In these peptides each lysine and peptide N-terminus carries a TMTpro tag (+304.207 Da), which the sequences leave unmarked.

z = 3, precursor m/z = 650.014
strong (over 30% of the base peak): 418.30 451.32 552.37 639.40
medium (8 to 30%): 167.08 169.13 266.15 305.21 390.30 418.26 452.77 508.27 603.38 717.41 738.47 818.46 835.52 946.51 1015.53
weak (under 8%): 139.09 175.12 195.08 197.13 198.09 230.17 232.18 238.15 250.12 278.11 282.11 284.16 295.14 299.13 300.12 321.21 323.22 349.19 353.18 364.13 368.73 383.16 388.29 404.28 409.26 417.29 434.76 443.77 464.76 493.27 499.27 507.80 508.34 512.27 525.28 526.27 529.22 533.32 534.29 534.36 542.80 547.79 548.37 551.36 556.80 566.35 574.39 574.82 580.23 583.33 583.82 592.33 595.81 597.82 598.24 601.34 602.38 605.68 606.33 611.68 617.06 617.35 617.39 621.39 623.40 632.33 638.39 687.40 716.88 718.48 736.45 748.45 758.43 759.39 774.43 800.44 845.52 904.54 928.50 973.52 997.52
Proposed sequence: IPSDTQS(+79.97)PVSTK 99%
Calculated monoisotopic mass: 1947.0211 Da | Explained intensity: 67% | Backbone bonds with an ion: 10 of 11 | Termini: one end was not made by the enzyme | Order not fixed by the main ion series: P2-S3
Ion assignments: int. PV-CO = 169.13, int. PV = 197.13, int. PVS-H2O = 266.15, int. PSD-H2O = 282.11, int. PVS = 284.16, int. PSD = 300.12, tag ion = 305.21, int. S(+79.97)PV = 364.13, a1 = 390.30, y5-H2O++ = 409.26, y5++ = 418.26, b1 = 418.30, y1 = 451.32, y6-H3PO4++ = 452.77, int. PSDTQ = 529.22, y2-H2O = 534.36, y2 = 552.37, a3 = 574.39, b3 = 602.38, prec-H3PO4+++ = 617.35, y3-H2O = 621.39, y3 = 639.40, y11-H3PO4++ = 716.88, b4 = 717.41, y4 = 738.47, b5-H2O = 800.44, b5 = 818.46, y5 = 835.52, y6-H3PO4 = 904.54, b6-H2O = 928.50, b6 = 946.51, b7-H3PO4 = 1015.53

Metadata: TMT-labelled peptides enriched for phosphopeptides (pS/pT/pY), fractionated, analysed by LC-MS with a 180 min gradient. Recorded for this sample: fraction: 1. Enzyme used for proteolysis: trypsin. These are HCD spectra.